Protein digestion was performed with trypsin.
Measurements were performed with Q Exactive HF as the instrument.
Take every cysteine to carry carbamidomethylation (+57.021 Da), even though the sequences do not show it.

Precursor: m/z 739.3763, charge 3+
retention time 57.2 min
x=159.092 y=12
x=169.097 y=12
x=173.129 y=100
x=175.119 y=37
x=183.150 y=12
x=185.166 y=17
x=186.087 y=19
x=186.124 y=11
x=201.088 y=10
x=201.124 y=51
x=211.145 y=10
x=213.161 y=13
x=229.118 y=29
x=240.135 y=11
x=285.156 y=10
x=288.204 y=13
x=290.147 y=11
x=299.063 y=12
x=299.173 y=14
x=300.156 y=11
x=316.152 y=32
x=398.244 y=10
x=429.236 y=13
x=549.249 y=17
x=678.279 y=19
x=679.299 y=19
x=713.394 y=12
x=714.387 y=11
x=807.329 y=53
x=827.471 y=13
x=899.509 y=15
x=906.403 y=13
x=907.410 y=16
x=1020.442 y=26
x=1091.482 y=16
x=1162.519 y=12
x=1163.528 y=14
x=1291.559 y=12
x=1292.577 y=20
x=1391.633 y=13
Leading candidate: TVDLVNALVEAANVEECVDR
Probability correct: 0.99
Next best: -
Mods: only the fixed ones
Monoisotopic mass: 2215.0791 Da
Precursor mass error: +12.6 ppm
Share of listed intensity explained: 72%
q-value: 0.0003
Neutral mass: 2215.107 Da
Ion assignments: y1 at 175.119; y2 at 290.147; y4 at 549.249; y6 at 807.329; y7 at 906.403; y8 at 1020.442; y9 at 1091.482; y10 at 1162.519; y11 at 1291.559; b2 at 201.124; b3 at 316.152; b4 at 429.236; b7 at 713.394; a2 at 173.129; int LV-CO at 185.166; int NA at 186.087; int EA at 201.088; int LV at 213.161; int DL at 229.118; int VNA at 285.156; int NAL at 299.173; int VEA at 300.156; int LVNA at 398.244; y10 iso1 at 1163.528